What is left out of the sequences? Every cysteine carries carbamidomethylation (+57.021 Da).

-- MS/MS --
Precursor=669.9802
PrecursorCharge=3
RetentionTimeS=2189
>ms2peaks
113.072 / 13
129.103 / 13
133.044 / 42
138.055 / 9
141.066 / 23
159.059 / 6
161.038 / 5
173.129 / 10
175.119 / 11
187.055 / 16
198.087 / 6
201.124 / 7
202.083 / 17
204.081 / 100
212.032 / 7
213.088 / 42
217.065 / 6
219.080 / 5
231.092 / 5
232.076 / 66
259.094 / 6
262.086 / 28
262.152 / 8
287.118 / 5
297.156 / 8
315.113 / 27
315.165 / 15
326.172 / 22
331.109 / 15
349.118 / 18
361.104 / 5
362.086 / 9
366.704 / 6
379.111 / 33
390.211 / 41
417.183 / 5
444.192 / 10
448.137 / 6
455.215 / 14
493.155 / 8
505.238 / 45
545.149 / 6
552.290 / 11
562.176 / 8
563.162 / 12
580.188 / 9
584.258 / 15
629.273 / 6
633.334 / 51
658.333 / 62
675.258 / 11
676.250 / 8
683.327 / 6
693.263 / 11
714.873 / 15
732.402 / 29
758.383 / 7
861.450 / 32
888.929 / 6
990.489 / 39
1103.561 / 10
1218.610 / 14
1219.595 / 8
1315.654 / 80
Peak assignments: a(2) (204.081), y(11) (1315.654), b(2) (232.076), y(11)²⁺ (658.333), y(5) (633.334), y(4) (505.238), internal-PD (213.088), a(1) (133.044), y(3) (390.211), y(8) (990.489), b(3) (379.111), y(7) (861.450), y(6) (732.402), internal-M(+15.99)N (262.086), b(3)-CH4SO (315.113), internal-LPD (326.172), internal-M(+15.99)NS (349.118), internal-NS (202.083), y(12)²⁺ (714.873), internal-M(+15.99)NS-H2O (331.109), internal-NSL (315.165), internal-PDIEE (584.258), internal-PDIE (455.215), y(10) (1218.610), b(5)-NH3 (563.162), y(1) (175.119), y(9)²⁺ (552.290), b(6)-H2O (675.258), internal-SL-CO (173.129), b(5) (580.188), b(5)-H2O (562.176), y(2) (262.152), internal-NSL-H2O (297.156), b(6)-NH3 (676.250), b(4) (493.155), y(13)²⁺ (758.383), internal-SL (201.124), b(6)-CH4SO (629.273), y(15)²⁺ (888.929), internal-PDIEEV (683.327), internal-EE (259.094), y(6)²⁺ (366.704), b(3)-H2O (361.104), internal-AM(+15.99) (219.080)
Suggested sequence: CAM(+15.99)NSLPDIEEVKDQSR (high)
Mods: oxidation on M3
Formula: C80H134N24O32S2
Mass error: +7.5 ppm
Share of listed intensity explained: 85%
Bond coverage: 15 of 16
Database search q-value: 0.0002
Taxon: Homo sapiens
Residues the ladder does not order: C1-A2

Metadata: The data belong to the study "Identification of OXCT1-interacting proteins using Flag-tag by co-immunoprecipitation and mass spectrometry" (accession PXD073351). The biological source of the sample is Homo sapiens. Sample conditions: strain: Huh7; material: cells; extract: Flag immunoprecipitate, in-gel trypsin digest. The proteins had been digested by trypsin. These are HCD spectra acquired on Q Exactive HF-X.